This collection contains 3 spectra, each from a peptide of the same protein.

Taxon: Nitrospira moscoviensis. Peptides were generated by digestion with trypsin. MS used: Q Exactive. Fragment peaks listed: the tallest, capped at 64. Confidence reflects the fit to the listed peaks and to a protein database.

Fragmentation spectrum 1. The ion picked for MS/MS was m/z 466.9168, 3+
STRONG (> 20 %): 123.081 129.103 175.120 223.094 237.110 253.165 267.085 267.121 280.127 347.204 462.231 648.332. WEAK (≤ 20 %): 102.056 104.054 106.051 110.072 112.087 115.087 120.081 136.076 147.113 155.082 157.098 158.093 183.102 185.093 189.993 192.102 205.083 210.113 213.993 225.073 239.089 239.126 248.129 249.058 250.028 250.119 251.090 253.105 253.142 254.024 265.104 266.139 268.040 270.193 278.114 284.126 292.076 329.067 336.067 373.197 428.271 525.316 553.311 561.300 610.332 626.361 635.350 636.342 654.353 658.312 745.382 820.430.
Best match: LRPGETPSVDTAR
Estimated probability: 99%
Annotated peaks: y(6) 648.332, y(3) 347.204, y(1) 175.120, y(4) 462.231, b(2)-NH3 253.165, b(5) 553.311, y(5) 561.300, b(2) 270.193, b(6) 654.353, a(6) 626.361, b(6)-H2O 636.342, y(7) 745.382, y(7)²⁺ 373.197, a(5) 525.316, y(1)-NH3 158.093, immonium E 102.056, immonium R-NH3 112.087, int. PGE 284.126, b(8)-H2O 820.430

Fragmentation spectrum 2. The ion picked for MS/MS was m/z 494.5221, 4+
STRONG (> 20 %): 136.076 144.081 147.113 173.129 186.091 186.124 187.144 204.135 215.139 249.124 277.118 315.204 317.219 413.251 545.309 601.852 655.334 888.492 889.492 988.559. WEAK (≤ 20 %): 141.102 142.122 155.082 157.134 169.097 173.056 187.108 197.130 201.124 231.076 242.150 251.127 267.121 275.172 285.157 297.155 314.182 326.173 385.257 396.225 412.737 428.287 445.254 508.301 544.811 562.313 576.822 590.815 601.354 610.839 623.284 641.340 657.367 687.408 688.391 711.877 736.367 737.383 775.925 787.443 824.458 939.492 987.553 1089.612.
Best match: KGQVLGDGPAIDHGELALGK
Estimated probability: 99%
Annotated peaks: y(2) 204.135, b(4) 413.251, y(1) 147.113, b(2) 186.124, y(3) 317.219, a(4) 385.257, int. ALG 242.150, b(2)-NH3 169.097, y(7) 687.408, b(3) 314.182, b(4)-NH3 396.225, b(3)-NH3 297.155, y(8) 824.458, int. GQV 285.157, y(2)-NH3 187.108, y(11)²⁺ 562.313, y(9) 939.492, y(8)²⁺ 412.737, y(12)²⁺ 610.839

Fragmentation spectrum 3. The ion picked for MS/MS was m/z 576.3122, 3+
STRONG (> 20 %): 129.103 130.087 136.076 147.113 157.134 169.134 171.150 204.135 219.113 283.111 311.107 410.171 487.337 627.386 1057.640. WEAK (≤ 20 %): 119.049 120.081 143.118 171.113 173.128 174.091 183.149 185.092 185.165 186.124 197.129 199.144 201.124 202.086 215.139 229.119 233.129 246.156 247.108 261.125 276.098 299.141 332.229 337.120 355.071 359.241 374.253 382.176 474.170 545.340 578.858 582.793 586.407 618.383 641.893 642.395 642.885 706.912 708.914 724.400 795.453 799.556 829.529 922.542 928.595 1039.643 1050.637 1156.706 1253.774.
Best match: M[Oxidation]YYPVEEIRVVKGK
Estimated probability: 99%
Annotated peaks: immonium Y 136.076, y(1)-H2O 129.103, a(2) 283.111, y(11)²⁺ 627.386, y(2) 204.135, int. PV-CO 169.134, int. VV-CO 171.150, y(1) 147.113, b(2) 311.107, y(9) 1057.640, y(1)-NH3 130.087, b(3)-CH4SO 410.171, int. PV 197.129, y(2)-H2O 186.124, b(3) 474.170, b(2)-CH4SO 247.108, y(3) 332.229, int. VV 199.144, int. VE-CO 201.124, y(10) 1156.706, y(11)-H2O²⁺ 618.383, y(12)²⁺ 708.914, y(8) 928.595, int. YP-CO 233.129, y(10)²⁺ 578.858, int. YP 261.125, y(7) 799.556, int. PVEEIR 724.400, int. VE 229.119

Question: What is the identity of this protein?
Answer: DNA-directed RNA polymerase subunit beta (rpoB, A0A0K2GAJ6).

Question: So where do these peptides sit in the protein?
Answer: MYYPVEEIRVVKGK (229-242), LRPGETPSVDTAR (377-389), KGQVLGDGPAIDHGELALGK (787-806).

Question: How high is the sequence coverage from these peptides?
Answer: covered=47; length=1318 residues; coverage=4%